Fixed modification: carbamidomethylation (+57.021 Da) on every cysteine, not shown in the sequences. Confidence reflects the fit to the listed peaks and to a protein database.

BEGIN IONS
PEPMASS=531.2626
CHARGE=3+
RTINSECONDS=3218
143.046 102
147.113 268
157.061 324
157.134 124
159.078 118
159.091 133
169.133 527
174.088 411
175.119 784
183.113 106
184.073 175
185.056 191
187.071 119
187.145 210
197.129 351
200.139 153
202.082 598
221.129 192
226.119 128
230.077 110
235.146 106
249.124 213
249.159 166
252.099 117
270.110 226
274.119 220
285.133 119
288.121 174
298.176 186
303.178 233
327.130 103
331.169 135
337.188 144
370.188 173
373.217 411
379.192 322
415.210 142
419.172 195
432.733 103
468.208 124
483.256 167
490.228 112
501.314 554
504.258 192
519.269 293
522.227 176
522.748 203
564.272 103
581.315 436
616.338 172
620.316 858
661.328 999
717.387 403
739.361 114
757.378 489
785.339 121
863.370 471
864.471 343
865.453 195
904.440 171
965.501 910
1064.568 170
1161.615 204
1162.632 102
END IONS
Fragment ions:
- y8, 965.50
- y1, 175.12
- b2, 202.08
- y4, 501.31
- y10^2+, 581.32
- a2, 174.09
- y3, 373.22
- y6, 717.39
- y10, 1161.62
- b2-17, 185.06
- PVT internal, 298.18
- b2-18, 184.07
- y5, 616.34
- y9, 1064.57
- y8^2+, 483.26
- y13^2+, 739.36
- NDP internal, 327.13
- y7^2+, 432.73
Candidate: NSNDPVTFTDKPTR
ID confidence: near certain, 99%
Monoisotopic mass: 1590.7638 Da; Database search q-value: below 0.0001; Observed mass: 1590.766 Da; Order taken from the database: N3-D4, P12-T13

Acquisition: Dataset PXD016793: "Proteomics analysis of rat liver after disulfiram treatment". Organism of origin: Rattus norvegicus. Experimental condition: strain: Sprague-Dawley; material: liver; treatment: disulfiram; dose: 100 mg/kg body weight; medium: standard diet; time: 12 weeks. The proteins had been digested by trypsin. Mass spectrometer: Q Exactive. Fragmentation method: HCD.